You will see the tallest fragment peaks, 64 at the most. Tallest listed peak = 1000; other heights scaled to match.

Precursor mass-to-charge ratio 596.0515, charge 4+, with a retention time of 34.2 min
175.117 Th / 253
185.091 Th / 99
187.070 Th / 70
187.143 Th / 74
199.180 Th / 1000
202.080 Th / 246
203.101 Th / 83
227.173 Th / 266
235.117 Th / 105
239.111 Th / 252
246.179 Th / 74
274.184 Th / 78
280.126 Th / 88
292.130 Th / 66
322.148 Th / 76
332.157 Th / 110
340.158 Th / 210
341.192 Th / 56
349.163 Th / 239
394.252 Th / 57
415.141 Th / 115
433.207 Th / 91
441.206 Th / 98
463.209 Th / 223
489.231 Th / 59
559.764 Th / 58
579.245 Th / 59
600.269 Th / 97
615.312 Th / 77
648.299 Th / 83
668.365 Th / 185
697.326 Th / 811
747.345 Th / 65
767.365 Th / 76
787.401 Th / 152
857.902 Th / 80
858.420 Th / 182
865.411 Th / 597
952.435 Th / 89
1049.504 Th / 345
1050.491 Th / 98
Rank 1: IITTHTPHSSKEPSPAPHSNDK
Conf.: probable, 90%
Theoretical neutral mass: 2380.1771 Da
Precursor mass error: -0.1 ppm
Intensity explained: 70%
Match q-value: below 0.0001
Species: Saccharomyces cerevisiae
Ions assigned: y4 (463.21) | y5 (600.27) | y6 (697.33) | y6^2 (349.16) | y8 (865.41) | y8^2 (433.21) | y9 (952.44) | y10 (1049.50) | y16^2 (857.90) | b2 (227.17) | y6-18^2 (340.16) | a2 (199.18) | internal PS (185.09) | internal SN (202.08) | internal TT (203.10) | internal PH (235.12) | internal TH (239.11) | internal PHS (322.15) | internal TTHT (441.21)

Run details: The material is from Saccharomyces cerevisiae. Conditions of this sample: material: whole cell lysate, affinity pulldown eluate; medium: YPD; time: mid-exponential phase. enzyme=trypsin. The measurements were made on Q Exactive.